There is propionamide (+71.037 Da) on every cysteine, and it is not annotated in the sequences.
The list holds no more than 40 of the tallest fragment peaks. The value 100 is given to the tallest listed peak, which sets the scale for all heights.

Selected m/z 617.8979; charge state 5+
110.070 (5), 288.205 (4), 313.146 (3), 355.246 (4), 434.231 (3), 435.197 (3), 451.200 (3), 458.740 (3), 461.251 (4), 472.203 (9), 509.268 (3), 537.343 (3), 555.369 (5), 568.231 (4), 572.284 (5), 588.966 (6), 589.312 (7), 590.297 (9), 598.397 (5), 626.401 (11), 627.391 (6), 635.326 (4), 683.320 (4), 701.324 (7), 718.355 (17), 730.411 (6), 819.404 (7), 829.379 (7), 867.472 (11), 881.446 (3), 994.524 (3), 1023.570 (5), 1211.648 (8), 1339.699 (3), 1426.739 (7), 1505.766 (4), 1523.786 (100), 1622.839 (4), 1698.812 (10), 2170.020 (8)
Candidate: APEHSIFVLHACAHNPTGTDPTQEQWK [fairly high, 90%]
Modifications: only the fixed ones | Chemical formula: C136H201N39O42S | Share of listed intensity explained: 29% | Cleavages seen: 10 of 26 | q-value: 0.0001 | Residues whose order the peaks leave open: A1-H4, S5-I6, F7-V8, H10-N15, P16-D20, Q25-K27
Ion assignments: 718.355 [y5]; 1698.812 [b15]; 472.203 [internal PTGTD]; 590.297 [y4]; 2170.020 [b20]; 819.404 [y6]; 701.324 [y5-NH3]; 572.284 [y4-H2O]; 110.070 [immonium H]; 635.326 [b6]; 461.251 [y3]; 994.524 [b9]; 881.446 [b8]; 435.197 [b4]

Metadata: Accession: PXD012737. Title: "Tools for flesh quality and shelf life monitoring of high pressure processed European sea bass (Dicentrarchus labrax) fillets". Sample source (organism): Dicentrarchus labrax. Experimental condition: run type: pooled QC. The protein sample was treated with trypsin for digestion. Instrument used: TripleTOF 5600.